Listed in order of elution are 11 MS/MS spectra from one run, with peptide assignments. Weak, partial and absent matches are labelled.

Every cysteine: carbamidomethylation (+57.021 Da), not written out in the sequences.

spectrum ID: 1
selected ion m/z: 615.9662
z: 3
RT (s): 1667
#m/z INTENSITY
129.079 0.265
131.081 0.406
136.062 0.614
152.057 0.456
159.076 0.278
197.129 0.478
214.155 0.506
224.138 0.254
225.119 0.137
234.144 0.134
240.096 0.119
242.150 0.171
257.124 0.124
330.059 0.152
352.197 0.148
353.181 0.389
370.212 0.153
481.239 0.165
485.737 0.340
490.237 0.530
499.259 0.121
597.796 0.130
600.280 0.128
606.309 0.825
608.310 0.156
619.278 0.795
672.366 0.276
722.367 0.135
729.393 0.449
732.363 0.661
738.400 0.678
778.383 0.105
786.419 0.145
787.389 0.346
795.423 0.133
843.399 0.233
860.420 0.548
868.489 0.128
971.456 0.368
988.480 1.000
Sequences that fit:
#1 SANPTRPSS(+79.97)PVTSHISK (moderate, 70%)
#2 SANPTRPS(+79.97)SPVTSHISK (very weak, 10%)
#3 something else (very weak, 20%)
Ions assigned for the first candidate:
* 131.081 = a2
* 159.076 = b2
* 234.144 = y2
* 672.366 = y6
* 738.400 = y14-98(2+)
* 778.383 = y14-18(2+)
* 787.389 = y14(2+)
* 795.423 = y15-98(2+)
* 868.489 = y8
Looks chimeric with: QIQQLESNNR/2 at m/z 615.31, with b2 242.150, y4 490.237, y5 619.278, y6 732.363, y7 860.420, y8 988.480

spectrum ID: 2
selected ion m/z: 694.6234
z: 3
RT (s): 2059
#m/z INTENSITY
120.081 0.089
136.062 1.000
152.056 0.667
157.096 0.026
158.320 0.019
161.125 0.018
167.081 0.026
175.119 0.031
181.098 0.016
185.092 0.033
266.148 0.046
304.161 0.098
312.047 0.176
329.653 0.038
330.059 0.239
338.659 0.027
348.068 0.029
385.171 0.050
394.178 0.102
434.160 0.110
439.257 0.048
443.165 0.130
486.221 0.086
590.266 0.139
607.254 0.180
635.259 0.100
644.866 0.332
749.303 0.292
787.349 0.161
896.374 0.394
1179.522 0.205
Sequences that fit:
#1 ERDHS(+79.97)PTPSVFNSDEER (moderate, 80%)
#2 ERDHSPT(+79.97)PSVFNSDEER (very weak, 10%)
Ions assigned for the first candidate:
* 120.081 = imm. F
* 175.119 = y1
* 304.161 = y2
* 443.165 = b7-18(2+)
* 590.266 = y10(2+)
* 607.254 = b5-98
* 635.259 = y5
* 749.303 = y6
* 896.374 = y7
* 1179.522 = y10

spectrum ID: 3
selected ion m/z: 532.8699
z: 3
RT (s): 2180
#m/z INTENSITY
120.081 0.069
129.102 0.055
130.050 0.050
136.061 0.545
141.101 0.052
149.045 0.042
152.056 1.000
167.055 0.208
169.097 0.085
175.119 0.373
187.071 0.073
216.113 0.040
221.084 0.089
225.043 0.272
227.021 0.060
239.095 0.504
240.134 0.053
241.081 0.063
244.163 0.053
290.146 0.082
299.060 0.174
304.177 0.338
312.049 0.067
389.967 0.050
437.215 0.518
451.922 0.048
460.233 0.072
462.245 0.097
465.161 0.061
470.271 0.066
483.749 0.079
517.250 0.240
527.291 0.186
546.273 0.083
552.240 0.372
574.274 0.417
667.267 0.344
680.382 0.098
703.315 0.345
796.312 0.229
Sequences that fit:
#1 RFS(+79.97)SGGEEDDFDR (weak, 60%)
#2 RFSS(+79.97)GGEEDDFDR (weak, 40%)
Ions assigned for the first candidate:
* 120.081 = imm. F
* 175.119 = y1
* 187.071 = int. GE
* 290.146 = y2
* 304.177 = b2
* 437.215 = y3
* 460.233 = b4-98
* 517.250 = b5-98
* 552.240 = y4
* 574.274 = b6-98
* 667.267 = y5
* 703.315 = b7-98
* 796.312 = y6

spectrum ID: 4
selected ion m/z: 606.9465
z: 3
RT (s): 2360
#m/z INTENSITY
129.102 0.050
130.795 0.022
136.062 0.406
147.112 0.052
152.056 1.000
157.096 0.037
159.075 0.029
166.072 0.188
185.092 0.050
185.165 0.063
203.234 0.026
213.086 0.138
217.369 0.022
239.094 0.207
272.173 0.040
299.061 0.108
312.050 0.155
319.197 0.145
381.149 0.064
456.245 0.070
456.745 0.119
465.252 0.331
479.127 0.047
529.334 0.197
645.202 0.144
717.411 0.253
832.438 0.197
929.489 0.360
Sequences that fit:
#1 SHSS(+79.97)PSLNPDTSPITAK (weak, 55%)
#2 S(+79.97)HSSPSLNPDTSPITAK (very weak, 20%)
#3 SHS(+79.97)SPSLNPDTSPITAK (very weak, 15%)
Ions assigned for the first candidate:
* 129.102 = y1-18
* 147.112 = y1
* 157.096 = int. PS-28
* 185.092 = int. PS
* 213.086 = int. PD
* 319.197 = y3
* 381.149 = b4-98
* 456.245 = y9-18(2+)
* 465.252 = y9(2+)
* 479.127 = b4
* 529.334 = y5
* 645.202 = b6-18
* 717.411 = y7
* 832.438 = y8
* 929.489 = y9

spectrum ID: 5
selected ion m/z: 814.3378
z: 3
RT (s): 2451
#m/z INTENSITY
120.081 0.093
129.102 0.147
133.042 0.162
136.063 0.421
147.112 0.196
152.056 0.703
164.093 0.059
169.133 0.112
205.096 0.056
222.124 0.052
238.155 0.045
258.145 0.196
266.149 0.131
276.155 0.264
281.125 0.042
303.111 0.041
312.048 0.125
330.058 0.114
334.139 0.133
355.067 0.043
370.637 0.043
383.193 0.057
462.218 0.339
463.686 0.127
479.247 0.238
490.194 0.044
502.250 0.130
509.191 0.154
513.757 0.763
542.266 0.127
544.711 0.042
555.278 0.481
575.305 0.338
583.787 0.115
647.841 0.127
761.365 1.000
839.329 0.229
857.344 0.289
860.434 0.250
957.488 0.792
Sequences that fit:
#1 EM(+15.99)EHNTVCAAGTS(+79.97)PVGEIGEEK (strong, 90%)
#2 EM(+15.99)EHNTVCAAGT(+79.97)SPVGEIGEEK (very weak, 10%)
Ions assigned for the first candidate:
* 129.102 = y1-18
* 133.042 = imm. C(cam)
* 147.112 = y1
* 258.145 = y2-18
* 276.155 = y2
* 303.111 = int. CAA
* 370.637 = b6-18(2+)
* 383.193 = int. PVGE
* 462.218 = y4
* 479.247 = y9(2+)
* 509.191 = b8(2+)
* 513.757 = y10-98(2+)
* 544.711 = b9(2+)
* 575.305 = y5
* 761.365 = y7
* 839.329 = b7-18
* 857.344 = b7
* 860.434 = y8
* 957.488 = y9

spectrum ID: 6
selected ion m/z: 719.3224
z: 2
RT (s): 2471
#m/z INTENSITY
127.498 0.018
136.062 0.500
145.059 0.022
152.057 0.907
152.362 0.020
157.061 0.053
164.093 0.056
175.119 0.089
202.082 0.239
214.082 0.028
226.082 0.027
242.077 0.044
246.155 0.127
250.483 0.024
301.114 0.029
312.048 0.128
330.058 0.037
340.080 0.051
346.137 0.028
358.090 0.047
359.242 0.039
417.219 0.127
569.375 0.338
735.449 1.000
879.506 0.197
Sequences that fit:
#1 NSGSDGSPS(+79.97)PLLAR (very strong, 99%)
Ions assigned:
* 145.059 = int. SG
* 175.119 = y1
* 202.082 = b2
* 242.077 = b3-17
* 246.155 = y2
* 346.137 = b4
* 359.242 = y3
* 417.219 = y7(2+)
* 569.375 = y5
* 735.449 = y7-98
* 879.506 = y9-98

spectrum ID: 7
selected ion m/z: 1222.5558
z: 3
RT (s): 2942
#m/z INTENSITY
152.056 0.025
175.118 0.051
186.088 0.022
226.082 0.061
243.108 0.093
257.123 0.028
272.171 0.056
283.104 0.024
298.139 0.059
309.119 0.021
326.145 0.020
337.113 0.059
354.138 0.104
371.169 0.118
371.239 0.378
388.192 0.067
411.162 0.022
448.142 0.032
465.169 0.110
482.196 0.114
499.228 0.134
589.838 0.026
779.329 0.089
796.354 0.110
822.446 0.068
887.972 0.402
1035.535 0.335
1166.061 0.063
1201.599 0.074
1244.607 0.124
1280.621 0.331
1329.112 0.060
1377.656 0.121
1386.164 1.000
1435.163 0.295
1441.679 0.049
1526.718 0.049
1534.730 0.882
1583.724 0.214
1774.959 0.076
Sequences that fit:
#1 AGQNQPAEPDASACTPES(+79.97)PQEELLSRPAPADVPR (strong, 90%)
Ions assigned:
* 175.118 = y1
* 186.088 = int. GQ
* 243.108 = int. QN
* 257.123 = b3
* 272.171 = y2
* 298.139 = int. PAE
* 354.138 = b4-17
* 371.169 = b4
* 371.239 = y3
* 482.196 = b5-17
* 499.228 = b5
* 589.838 = y11(2+)
* 779.329 = b8-17
* 796.354 = b8
* 822.446 = y8
* 887.972 = y16(2+)
* 1035.535 = y19-98(2+)
* 1166.061 = y21-98(2+)
* 1201.599 = y22-98(2+)
* 1280.621 = y24-98(2+)
* 1774.959 = y16

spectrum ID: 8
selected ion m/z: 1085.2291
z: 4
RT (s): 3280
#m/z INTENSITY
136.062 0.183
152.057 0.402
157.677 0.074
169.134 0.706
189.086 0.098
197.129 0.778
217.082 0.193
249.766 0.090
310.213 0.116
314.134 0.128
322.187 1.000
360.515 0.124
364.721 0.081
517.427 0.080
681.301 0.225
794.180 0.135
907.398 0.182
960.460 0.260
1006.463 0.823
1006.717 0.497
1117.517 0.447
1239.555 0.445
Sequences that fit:
#1 SEPVINNDNPLES(+79.97)NDEKEGQEATCSRPQIVPEPM(+15.99)DFR (weak, 60%)
#2 something else (weak, 40%)
Ions assigned:
* 169.134 = int. PV-28
* 189.086 = a2
* 197.129 = int. PV
* 217.082 = b2
* 310.213 = int. PVI
* 314.134 = b3
* 322.187 = y2
* 681.301 = y5
* 907.398 = y7
* 960.460 = y16(2+)
* 1006.463 = y8
* 1117.517 = y19(2+)

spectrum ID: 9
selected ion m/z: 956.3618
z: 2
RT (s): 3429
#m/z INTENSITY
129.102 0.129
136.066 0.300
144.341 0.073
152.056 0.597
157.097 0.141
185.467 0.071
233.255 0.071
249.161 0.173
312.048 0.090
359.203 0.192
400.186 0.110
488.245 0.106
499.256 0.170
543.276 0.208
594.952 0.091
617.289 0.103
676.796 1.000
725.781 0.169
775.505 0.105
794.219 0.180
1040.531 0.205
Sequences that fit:
#1 YLS(+79.97)PGWGS(+79.97)ASEEEPSR (very weak, 25%)
#2 YLS(+79.97)PGWGSAS(+79.97)EEEPSR (very weak, 20%)
#3 YLSPGWGS(+79.97)AS(+79.97)EEEPSR (very weak, 15%)
#4 something else (weak, 40%)
Ions assigned for the first candidate:
* 249.161 = a2
* 359.203 = y3
* 488.245 = y4
* 617.289 = y5
* 725.781 = y13-18(2+)

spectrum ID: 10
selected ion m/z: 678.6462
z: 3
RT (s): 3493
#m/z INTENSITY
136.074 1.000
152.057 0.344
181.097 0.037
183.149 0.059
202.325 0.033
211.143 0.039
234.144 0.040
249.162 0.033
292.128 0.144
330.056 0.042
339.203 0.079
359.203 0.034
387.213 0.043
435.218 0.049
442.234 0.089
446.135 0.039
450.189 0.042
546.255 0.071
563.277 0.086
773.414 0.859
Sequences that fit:
#1 LSCSELS(+79.97)LYQPLQNSSK (very weak, 35%)
#2 LS(+79.97)CSELSLYQPLQNSSK (very weak, 20%)
#3 LSCS(+79.97)ELSLYQPLQNSSK (very weak, 20%)
#4 LSCSELSLY(+79.97)QPLQNSSK (very weak, 10%)
Ions assigned for the first candidate:
* 136.074 = imm. Y
* 183.149 = int. PL-28
* 211.143 = int. PL
* 234.144 = y2
* 292.128 = int. YQ
* 339.203 = int. QPL
* 387.213 = y7(2+)
* 435.218 = y4
* 442.234 = y8-18(2+)
* 546.255 = y5-17
* 563.277 = y5
* 773.414 = y7

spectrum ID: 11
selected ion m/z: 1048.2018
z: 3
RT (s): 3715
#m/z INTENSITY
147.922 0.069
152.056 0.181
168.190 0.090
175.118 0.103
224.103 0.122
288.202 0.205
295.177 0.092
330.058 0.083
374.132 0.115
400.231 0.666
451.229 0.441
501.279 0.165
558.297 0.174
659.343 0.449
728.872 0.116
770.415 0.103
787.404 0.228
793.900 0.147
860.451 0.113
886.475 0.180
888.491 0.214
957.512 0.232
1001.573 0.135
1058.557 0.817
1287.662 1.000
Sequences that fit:
#1 S(+79.97)PGVQPQLVLGGAAQTASLGTATAVQTGTPQR (strong, 90%)
Ions assigned:
* 175.118 = y1
* 224.103 = b3-98
* 400.231 = y3
* 451.229 = b5-98
* 501.279 = y4
* 558.297 = y5
* 659.343 = y6
* 787.404 = y7
* 886.475 = y8
* 888.491 = b9-98
* 957.512 = y9
* 1001.573 = b10-98
* 1058.557 = y10
* 1287.662 = y13

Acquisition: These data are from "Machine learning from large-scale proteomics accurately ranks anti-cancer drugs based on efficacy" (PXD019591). The biological source of the sample is Homo sapiens. Proteomic and phosphoproteomic profiling of a panel of AML, esophageal and hepatocellular carcinoma cell lines, each grown in three independent cultures, to train a machine learning model that ranks anti-cancer drugs by efficacy. Runs are basal profiles without drug treatment. Urea lysis, trypsin digestion, Oasis HLB desalting, TiO2 phosphopeptide enrichment; LC-MS/MS on Dionex UltiMate 3000 with Q Exactive Plus, 60 min gradient, data-dependent HCD acquisition. Experimental condition: material: cancer cell line. Enzyme used for proteolysis: trypsin. Source instrument: Q Exactive Plus.